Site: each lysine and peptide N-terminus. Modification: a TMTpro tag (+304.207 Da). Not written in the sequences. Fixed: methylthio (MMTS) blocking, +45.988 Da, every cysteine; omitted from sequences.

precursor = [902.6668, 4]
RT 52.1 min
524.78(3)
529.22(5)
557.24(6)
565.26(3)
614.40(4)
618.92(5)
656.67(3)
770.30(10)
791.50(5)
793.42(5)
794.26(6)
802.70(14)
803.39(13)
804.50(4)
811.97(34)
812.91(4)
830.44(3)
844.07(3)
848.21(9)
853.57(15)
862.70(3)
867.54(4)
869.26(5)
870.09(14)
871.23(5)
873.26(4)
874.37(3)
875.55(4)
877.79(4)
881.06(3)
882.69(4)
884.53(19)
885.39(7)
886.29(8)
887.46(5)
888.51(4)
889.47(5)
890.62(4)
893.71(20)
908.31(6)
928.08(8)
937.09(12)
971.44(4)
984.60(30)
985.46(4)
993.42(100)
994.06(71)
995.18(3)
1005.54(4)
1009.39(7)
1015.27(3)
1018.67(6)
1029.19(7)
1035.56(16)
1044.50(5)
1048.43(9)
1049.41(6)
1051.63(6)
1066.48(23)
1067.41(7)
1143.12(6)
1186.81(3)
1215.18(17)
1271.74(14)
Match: EATPSPISESHSDETIPSDSGIGTDNNSTSDR
How sure: 0.90
Modifications: only the fixed ones | Calculated mass: 3606.6366 Da | Precursor mass error: +0.4 ppm | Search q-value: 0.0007 | Protein's organism: Homo sapiens | Observed mass: 3606.638 Da | Order taken from the database: E1-A2, T3-I7, S8-T15, P17-D19, S20-G21, S28-R32
Annotation: 565.26 is y_5, 793.42 is y_7, 811.97 is y_16 2+, 870.09 is y_25 3+, 908.31 is y_8, 937.09 is b_15 2+, 984.60 is b_16-H2O 2+, 993.42 is b_16 2+, 1009.39 is y_9, 1035.56 is y_30 3+, 1048.43 is y_10-H2O, 1066.48 is y_10, 1067.41 is y_10 isotope, 1143.12 is b_19 2+, 1215.18 is b_21 2+, 1271.74 is b_22 2+

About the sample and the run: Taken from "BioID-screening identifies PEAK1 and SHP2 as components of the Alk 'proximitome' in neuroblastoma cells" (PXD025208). Material from Homo sapiens was analysed. Sample conditions: strain: neuroblastoma cell line expressing inducible ALK-BirA*; material: cells; extract: streptavidin pull-down of biotinylated proteins. Protein digestion was performed with trypsin. The fragmentation method was CID, and the measurements were made on Orbitrap Fusion Lumos. Fragment masses are of low resolution, good to about 0.5 m/z.